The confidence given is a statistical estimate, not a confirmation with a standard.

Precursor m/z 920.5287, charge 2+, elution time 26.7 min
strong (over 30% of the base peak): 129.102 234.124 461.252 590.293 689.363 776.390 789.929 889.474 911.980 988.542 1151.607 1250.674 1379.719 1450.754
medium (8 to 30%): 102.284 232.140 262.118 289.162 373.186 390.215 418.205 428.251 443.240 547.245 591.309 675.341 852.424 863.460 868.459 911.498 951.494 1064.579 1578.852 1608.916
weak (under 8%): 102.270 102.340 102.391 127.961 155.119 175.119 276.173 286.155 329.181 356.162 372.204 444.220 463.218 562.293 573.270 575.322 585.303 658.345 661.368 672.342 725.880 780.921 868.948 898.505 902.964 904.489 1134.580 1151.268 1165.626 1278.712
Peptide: MKTALPTIGIRPTIDGR (0.60); or anything else (0.40)
Observed mass: 1839.043 Da
Interpreted peaks: 175.12 = y1; 232.14 = y2; 658.35 = y6; 1278.71 = y12-NH3; 1608.92 = b15
Probable second peptide in the scan: NFKAEVYVLTKEEGGR/2 at m/z 920.48, with 262.12 = b2; 289.16 = y3; 390.22 = b3; 418.21 = y4; 461.25 = b4; 547.25 = y5; 590.29 = b5; 675.34 = y6; 689.36 = b6; 776.39 = y7; 852.42 = b7; 889.47 = y8; 951.49 = b8; 988.54 = y9; 1064.58 = b9; 1151.61 = y10; 1165.63 = b10; 1250.67 = y11; 1379.72 = y12; 1450.75 = y13; 1578.85 = y14

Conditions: Sample species: Akkermansia muciniphila ATCC BAA-835. Recorded for this sample: strain: MucT (ATCC BAA-835); material: cells; medium: basal medium; treatment: vehicle control; time: 12 h. Proteins were proteolysed with trypsin. Instrument: Orbitrap Exploris 480; fragmentation: HCD.